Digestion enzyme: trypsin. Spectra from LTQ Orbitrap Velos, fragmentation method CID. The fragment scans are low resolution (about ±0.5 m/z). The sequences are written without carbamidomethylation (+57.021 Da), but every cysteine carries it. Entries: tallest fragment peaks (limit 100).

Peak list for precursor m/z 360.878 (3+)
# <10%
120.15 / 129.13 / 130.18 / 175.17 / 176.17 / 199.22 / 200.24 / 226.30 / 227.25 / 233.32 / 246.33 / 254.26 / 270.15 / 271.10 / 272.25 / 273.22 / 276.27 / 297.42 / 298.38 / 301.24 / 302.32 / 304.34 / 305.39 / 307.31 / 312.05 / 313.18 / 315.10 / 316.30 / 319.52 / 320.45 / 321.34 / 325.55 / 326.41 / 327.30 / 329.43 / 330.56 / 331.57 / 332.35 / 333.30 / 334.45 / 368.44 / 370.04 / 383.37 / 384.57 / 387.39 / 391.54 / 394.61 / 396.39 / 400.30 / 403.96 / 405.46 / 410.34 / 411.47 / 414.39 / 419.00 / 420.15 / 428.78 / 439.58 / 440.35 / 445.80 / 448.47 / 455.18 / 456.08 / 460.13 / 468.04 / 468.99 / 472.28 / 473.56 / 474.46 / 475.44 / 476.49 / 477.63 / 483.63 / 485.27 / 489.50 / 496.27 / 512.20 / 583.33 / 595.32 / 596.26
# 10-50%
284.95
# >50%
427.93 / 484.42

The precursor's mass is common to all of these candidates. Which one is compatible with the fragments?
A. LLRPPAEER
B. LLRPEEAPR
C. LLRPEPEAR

B fits best. Number of matched b and y ions: 7 for A, 11 for B and 9 for C.

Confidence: 99%
Assignments:
427.93,y7(2+)
484.42,y8(2+)
199.22,a2
475.44,y8-H2O(2+)
272.25,y2
405.46,b7(2+)
472.28,y4
227.25,b2
175.17,y1
305.39,b5(2+)
383.37,b3